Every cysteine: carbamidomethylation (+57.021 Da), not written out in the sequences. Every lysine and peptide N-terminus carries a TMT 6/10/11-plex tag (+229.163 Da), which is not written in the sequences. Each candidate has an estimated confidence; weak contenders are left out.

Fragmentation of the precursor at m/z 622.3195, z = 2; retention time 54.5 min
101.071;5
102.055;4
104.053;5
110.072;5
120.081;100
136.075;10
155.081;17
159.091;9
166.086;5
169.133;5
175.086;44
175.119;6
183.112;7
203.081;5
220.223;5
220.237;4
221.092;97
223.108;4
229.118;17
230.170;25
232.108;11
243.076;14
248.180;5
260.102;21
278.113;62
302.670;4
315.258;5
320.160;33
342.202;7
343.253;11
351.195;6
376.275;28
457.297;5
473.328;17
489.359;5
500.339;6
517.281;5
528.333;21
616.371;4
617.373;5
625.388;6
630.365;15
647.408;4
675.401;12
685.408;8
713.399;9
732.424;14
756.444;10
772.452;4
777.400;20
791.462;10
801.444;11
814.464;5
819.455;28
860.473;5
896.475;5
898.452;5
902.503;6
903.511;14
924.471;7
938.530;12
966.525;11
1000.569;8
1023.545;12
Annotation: 166.09 is y1 +F, 223.11 is y2 +G, 320.16 is y3 +P, 517.28 is b3 +ADT, 630.37 is b4 +L, 777.40 is b5 +M(+15.99), 924.47 is b6 +F, 713.40 is b5-CH4SO, 860.47 is b6-CH4SO, 896.48 is a6, 104.05 is M immonium, 120.08 is F immonium, 230.17 is tag ion
Possible peptides:
1. ADTLM(+15.99)FPGF (confidence 60%)
Measured neutral mass: 1242.624 Da

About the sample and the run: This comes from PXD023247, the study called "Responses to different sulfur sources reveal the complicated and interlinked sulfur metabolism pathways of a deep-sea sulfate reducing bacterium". The sample was prepared from Oceanidesulfovibrio marinus. The sample: run type: fraction series; strain: CS1; material: cells. Digestion protease: trypsin. The measurements used Q Exactive Plus as the mass spectrometer and HCD for fragmentation.